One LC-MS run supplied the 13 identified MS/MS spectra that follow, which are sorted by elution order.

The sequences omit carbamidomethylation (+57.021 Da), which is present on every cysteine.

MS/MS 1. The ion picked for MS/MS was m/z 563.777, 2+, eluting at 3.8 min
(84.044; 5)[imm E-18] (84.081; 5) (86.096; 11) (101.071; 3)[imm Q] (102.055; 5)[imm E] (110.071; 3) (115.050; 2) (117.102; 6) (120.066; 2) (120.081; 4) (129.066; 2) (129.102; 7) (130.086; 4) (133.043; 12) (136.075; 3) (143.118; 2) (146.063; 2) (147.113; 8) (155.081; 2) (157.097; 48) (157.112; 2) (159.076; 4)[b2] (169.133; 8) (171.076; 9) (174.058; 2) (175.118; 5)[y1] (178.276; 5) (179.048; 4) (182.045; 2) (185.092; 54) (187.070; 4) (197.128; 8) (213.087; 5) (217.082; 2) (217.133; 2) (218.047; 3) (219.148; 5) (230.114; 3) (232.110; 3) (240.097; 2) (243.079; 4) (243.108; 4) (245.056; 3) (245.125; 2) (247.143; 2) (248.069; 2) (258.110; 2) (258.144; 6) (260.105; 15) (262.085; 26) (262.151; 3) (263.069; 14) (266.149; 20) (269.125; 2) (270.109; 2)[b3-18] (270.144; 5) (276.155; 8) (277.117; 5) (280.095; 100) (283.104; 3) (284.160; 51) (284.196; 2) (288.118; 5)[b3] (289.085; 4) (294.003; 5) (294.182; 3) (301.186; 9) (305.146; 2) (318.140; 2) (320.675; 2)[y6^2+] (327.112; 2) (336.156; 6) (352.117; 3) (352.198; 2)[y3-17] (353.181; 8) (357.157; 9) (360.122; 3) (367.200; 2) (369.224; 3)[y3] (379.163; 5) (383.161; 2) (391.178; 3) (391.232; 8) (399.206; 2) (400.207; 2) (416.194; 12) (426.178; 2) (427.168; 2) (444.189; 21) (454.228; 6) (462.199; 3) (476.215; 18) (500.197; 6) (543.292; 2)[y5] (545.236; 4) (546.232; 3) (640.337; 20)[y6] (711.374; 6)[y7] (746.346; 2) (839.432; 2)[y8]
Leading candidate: TGEQAPSSPPR (confidence 0.90)
Species: Homo sapiens

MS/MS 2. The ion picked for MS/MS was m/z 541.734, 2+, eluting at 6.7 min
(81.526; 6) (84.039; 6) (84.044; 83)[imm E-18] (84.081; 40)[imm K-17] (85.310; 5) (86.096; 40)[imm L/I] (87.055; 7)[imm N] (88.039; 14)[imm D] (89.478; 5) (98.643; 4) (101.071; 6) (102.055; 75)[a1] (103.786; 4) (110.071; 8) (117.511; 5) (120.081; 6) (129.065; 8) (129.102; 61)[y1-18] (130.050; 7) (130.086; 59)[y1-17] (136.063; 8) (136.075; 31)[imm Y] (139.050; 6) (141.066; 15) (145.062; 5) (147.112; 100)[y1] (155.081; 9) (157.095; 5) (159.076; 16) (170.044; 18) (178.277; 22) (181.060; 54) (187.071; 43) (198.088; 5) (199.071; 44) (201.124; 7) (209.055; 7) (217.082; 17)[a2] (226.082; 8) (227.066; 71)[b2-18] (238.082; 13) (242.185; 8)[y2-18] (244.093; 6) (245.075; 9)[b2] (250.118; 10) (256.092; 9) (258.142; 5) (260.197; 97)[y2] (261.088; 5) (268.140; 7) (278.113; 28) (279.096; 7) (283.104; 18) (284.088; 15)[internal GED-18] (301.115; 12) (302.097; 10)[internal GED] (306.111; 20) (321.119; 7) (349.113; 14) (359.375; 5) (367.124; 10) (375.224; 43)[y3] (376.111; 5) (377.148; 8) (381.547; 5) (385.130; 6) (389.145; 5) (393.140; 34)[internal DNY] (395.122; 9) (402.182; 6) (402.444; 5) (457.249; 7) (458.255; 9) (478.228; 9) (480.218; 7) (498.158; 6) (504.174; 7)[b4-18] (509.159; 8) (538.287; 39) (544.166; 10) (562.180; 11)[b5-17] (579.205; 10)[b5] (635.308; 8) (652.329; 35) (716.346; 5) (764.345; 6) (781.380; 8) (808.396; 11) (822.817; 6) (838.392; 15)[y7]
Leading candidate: EDNYGEDIK (confidence 0.95)
Species: Homo sapiens

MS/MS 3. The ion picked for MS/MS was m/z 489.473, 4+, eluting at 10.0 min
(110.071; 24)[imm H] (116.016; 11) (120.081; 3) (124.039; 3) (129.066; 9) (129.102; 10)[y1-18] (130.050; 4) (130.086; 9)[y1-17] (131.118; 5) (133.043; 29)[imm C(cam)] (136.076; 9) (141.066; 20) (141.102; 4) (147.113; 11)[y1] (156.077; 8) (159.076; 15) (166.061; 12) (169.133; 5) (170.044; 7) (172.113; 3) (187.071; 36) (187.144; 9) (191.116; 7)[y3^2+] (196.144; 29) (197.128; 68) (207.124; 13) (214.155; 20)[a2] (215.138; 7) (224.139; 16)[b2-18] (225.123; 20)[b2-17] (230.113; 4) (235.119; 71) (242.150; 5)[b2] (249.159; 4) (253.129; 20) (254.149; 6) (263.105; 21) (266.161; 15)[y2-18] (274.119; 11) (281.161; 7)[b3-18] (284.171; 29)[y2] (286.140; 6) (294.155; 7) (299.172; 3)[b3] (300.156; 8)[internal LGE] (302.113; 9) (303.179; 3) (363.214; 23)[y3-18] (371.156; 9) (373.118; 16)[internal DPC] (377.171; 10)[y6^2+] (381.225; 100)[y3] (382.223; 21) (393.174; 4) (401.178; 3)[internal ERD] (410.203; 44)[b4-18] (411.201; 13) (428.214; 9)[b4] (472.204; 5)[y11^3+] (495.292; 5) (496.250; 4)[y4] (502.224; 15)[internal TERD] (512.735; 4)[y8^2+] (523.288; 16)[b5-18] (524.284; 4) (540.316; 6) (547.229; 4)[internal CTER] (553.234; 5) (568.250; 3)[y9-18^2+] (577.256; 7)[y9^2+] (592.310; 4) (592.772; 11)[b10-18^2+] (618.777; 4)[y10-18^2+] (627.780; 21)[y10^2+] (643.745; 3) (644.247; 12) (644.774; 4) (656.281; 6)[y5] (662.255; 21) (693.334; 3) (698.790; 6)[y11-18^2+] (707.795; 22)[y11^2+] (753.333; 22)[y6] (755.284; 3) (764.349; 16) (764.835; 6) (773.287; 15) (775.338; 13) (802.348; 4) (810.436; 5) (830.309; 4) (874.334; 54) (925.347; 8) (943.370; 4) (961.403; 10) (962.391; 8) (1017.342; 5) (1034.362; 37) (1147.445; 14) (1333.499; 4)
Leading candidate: QLGELCTERDPCDPHK (confidence 0.99)
Species: Homo sapiens

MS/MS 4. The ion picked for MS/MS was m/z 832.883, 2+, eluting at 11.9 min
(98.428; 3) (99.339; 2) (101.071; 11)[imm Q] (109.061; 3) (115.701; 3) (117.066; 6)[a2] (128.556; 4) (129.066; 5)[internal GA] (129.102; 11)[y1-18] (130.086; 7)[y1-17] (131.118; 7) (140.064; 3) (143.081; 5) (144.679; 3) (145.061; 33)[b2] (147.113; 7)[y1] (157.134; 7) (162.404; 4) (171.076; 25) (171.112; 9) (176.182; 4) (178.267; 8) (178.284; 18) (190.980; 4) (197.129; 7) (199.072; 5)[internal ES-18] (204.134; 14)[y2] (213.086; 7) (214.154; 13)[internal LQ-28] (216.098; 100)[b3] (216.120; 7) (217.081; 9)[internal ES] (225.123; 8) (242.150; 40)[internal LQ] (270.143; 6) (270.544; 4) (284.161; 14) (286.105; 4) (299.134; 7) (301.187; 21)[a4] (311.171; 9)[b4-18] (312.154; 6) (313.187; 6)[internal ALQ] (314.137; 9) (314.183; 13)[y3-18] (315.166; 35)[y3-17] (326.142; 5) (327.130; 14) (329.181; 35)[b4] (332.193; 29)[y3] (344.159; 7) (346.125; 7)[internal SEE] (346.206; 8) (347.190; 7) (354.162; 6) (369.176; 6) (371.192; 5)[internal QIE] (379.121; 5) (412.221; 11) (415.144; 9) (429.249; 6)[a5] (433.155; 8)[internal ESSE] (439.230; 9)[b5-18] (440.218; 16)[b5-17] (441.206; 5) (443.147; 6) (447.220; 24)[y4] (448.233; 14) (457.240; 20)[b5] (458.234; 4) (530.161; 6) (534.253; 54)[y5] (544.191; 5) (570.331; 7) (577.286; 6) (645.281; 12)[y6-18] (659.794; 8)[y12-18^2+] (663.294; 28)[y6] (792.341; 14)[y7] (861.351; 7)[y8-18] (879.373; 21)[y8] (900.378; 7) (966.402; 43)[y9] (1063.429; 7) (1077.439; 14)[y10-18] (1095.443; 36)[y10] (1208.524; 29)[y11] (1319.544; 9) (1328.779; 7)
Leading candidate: SGALQIESSEESDQGK (confidence 0.99)
Species: Homo sapiens

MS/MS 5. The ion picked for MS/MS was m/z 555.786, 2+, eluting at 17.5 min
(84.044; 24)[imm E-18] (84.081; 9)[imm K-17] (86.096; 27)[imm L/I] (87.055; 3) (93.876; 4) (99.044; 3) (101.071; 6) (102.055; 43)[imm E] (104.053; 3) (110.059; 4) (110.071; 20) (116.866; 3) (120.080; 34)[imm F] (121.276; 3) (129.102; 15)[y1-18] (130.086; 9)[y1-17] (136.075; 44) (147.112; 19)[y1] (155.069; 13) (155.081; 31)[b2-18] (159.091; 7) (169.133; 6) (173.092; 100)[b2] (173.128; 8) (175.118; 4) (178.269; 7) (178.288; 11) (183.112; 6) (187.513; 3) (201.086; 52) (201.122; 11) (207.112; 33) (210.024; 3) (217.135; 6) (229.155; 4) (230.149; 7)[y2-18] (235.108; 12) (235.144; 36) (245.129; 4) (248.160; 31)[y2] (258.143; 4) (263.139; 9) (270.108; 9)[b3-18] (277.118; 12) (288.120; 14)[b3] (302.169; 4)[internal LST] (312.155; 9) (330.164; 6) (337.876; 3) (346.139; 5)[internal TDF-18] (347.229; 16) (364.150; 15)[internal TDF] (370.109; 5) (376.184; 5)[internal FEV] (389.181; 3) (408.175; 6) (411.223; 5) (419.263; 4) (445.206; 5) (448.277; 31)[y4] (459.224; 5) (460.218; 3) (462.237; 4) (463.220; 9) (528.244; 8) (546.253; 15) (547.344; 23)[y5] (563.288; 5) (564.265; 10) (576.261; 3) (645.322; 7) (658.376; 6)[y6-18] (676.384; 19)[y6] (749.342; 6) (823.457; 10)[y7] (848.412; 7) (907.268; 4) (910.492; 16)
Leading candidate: ATDFEVLSTK (confidence 0.99)
Species: Homo sapiens

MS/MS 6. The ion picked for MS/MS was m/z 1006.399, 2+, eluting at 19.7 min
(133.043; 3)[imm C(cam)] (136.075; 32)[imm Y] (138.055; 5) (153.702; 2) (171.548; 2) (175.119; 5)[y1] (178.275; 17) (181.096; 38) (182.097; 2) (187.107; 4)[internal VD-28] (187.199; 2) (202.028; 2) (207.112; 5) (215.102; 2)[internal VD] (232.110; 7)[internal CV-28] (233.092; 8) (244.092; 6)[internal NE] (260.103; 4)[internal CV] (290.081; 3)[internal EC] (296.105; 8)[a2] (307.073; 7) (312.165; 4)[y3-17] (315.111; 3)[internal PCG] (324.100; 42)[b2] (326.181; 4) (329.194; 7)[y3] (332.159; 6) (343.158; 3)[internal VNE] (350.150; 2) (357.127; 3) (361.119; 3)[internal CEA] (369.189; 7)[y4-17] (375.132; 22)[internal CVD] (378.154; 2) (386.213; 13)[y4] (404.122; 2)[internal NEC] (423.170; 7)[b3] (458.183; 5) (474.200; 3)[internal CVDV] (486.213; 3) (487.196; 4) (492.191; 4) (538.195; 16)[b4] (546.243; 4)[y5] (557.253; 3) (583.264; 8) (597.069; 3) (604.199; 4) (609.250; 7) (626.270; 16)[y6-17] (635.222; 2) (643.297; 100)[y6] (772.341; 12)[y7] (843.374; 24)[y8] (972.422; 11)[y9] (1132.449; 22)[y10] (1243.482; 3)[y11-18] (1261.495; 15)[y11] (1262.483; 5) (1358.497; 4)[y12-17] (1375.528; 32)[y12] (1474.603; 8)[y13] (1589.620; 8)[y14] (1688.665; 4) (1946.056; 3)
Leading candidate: YCVDVNECEAEPCGPGR (confidence 0.99)
Species: Homo sapiens

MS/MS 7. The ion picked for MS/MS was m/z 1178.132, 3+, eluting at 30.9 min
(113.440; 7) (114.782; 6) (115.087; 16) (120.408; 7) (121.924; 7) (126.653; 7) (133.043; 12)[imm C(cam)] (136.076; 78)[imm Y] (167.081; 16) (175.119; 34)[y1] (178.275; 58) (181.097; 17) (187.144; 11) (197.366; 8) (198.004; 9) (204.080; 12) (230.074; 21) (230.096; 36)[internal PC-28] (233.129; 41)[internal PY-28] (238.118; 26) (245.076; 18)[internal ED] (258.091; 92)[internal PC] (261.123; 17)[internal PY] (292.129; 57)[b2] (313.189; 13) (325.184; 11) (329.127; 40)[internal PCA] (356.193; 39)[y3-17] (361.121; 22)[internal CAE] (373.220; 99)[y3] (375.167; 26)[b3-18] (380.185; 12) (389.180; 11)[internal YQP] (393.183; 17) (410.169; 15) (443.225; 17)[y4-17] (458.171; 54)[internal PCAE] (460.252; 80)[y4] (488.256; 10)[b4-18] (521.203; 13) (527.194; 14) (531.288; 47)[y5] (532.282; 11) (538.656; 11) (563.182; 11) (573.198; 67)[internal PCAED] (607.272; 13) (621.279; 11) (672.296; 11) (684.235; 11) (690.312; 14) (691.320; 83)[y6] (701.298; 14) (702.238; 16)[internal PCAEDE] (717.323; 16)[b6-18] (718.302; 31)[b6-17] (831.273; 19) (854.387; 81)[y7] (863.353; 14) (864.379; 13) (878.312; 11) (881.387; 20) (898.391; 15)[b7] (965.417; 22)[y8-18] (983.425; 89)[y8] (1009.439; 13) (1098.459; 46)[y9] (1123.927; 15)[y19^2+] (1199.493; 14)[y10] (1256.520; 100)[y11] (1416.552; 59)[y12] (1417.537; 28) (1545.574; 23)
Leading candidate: YQTIDNYQPYPCAEDEECGTDEYCASPTR (confidence 0.99)
Species: Homo sapiens

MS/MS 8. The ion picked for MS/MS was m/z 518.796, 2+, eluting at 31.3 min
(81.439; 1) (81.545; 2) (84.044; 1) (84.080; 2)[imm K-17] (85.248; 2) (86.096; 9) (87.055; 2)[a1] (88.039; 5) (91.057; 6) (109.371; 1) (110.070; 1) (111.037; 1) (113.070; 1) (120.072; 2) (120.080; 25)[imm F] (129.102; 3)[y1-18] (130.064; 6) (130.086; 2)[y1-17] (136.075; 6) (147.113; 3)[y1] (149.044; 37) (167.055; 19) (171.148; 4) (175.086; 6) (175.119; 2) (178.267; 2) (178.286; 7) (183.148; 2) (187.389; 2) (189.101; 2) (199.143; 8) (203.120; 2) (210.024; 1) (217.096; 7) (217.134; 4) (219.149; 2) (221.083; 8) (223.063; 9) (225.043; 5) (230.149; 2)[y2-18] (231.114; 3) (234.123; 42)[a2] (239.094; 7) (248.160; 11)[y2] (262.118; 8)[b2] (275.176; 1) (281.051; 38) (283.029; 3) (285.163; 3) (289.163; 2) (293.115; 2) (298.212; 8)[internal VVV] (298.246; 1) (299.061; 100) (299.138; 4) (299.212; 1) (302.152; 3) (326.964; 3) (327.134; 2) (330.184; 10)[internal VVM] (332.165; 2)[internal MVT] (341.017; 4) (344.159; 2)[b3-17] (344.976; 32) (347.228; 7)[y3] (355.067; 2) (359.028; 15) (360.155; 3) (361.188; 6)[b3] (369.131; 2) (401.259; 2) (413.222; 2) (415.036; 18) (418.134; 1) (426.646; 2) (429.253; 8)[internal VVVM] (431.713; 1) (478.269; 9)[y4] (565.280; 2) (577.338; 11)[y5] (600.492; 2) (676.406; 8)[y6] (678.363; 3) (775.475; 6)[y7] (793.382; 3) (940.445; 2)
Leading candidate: NFVVVMVTK (confidence 0.99)

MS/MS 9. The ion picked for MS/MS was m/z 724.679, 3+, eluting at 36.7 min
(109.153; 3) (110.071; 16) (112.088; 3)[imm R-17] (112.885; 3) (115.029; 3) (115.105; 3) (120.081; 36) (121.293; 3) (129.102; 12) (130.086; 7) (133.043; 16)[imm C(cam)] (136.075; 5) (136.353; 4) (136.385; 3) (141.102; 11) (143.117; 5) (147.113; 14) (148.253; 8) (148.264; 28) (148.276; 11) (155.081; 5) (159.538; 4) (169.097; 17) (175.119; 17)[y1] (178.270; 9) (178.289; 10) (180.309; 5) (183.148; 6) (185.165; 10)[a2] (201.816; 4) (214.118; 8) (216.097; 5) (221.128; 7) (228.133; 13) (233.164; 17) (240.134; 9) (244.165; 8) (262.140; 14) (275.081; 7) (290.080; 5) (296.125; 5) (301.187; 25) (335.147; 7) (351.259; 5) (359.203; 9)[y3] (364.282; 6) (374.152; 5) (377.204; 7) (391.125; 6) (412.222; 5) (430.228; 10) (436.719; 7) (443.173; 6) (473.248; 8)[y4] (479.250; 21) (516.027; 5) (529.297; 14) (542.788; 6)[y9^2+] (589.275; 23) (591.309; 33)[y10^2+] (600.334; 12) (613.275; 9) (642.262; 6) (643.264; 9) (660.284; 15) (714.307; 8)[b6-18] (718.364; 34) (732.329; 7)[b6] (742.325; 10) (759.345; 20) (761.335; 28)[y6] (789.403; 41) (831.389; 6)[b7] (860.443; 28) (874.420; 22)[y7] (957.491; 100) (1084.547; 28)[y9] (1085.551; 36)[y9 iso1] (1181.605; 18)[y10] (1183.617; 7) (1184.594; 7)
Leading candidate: VLCETEVCPPLLCQNPSR (confidence 0.99)
Species: Homo sapiens

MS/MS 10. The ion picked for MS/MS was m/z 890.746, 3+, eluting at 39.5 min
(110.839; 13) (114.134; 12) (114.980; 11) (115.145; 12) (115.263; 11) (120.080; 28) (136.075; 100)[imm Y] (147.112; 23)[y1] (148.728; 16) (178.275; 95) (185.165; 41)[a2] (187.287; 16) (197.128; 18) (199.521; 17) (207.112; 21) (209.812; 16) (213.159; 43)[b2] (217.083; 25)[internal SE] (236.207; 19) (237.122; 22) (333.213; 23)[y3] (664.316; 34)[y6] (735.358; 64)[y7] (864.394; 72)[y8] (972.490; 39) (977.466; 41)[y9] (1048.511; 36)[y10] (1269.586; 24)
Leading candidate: VLASDADEGSNADITYAIEADSESVK (confidence 0.90)
Species: Homo sapiens

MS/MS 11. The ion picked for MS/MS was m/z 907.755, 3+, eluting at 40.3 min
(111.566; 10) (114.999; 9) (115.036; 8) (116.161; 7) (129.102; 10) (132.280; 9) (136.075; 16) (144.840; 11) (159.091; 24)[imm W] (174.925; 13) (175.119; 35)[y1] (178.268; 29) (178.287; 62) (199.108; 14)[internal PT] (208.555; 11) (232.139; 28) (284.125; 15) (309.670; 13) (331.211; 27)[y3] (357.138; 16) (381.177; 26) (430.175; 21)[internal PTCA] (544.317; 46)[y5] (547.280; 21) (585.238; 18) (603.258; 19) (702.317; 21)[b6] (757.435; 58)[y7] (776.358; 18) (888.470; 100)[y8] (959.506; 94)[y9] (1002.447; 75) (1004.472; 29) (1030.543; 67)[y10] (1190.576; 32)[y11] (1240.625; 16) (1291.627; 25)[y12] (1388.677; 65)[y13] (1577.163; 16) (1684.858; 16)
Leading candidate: VCQSNLAWSGTEPTCAAMNVNVGVR (confidence 0.90)
Species: Homo sapiens

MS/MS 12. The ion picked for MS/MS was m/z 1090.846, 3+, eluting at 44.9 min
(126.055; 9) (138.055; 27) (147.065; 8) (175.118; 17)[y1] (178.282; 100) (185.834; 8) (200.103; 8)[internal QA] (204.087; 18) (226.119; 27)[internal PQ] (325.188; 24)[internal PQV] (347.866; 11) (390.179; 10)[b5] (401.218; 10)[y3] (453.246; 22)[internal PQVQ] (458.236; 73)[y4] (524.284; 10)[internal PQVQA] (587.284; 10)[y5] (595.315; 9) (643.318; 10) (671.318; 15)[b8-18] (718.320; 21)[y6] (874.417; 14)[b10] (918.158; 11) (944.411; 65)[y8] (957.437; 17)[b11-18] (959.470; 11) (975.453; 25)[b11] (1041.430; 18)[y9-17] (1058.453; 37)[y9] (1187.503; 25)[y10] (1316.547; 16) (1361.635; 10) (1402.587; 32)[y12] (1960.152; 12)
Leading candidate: GFGGAGELGQTPQVQAALSVSQENPEMEGPER (confidence 0.90)
Species: Homo sapiens

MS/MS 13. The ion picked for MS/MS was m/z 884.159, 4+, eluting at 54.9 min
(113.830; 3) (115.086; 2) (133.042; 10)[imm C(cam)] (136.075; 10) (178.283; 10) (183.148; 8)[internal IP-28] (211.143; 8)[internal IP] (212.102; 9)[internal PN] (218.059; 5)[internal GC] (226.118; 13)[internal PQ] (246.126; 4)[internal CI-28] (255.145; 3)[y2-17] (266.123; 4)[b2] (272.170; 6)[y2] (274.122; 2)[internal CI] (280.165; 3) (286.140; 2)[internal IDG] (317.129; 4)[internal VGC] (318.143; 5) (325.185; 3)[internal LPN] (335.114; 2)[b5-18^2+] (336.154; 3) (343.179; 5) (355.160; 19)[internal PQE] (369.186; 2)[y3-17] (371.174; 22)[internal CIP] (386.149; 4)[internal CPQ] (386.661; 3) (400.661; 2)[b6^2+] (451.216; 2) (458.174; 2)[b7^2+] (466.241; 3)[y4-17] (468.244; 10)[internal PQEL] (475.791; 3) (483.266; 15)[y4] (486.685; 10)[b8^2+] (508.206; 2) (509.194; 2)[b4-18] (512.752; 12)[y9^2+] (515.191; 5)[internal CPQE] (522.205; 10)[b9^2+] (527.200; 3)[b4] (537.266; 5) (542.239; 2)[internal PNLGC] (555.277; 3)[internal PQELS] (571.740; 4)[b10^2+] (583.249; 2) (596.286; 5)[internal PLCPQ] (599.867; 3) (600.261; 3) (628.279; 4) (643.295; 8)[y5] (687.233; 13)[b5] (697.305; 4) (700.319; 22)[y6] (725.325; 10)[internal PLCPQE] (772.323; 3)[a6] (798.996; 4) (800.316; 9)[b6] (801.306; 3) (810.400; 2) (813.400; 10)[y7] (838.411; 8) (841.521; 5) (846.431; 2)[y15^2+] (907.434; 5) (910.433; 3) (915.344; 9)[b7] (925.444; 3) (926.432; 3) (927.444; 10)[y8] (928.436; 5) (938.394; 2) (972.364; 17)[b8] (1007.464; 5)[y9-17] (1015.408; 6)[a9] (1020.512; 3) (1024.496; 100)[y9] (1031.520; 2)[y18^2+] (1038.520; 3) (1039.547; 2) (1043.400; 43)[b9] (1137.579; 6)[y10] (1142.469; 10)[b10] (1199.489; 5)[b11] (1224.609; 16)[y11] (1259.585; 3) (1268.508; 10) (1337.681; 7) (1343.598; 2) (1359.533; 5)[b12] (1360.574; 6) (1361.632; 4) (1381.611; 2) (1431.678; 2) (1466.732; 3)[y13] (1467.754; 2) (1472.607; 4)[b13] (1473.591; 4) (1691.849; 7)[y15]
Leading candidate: HQCTCIDGAVGCIPLCPQELSLPNLGCPNPR (confidence 0.99)
Species: Homo sapiens

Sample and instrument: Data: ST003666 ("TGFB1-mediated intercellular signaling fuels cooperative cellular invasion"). This sample is of Homo sapiens origin. Sample conditions: material: conditioned medium; strain: leader subpopulation. The proteins had been digested by trypsin. MS instrument: Thermo Orbitrap Fusion Lumos Tribrid | fragmentation: HCD.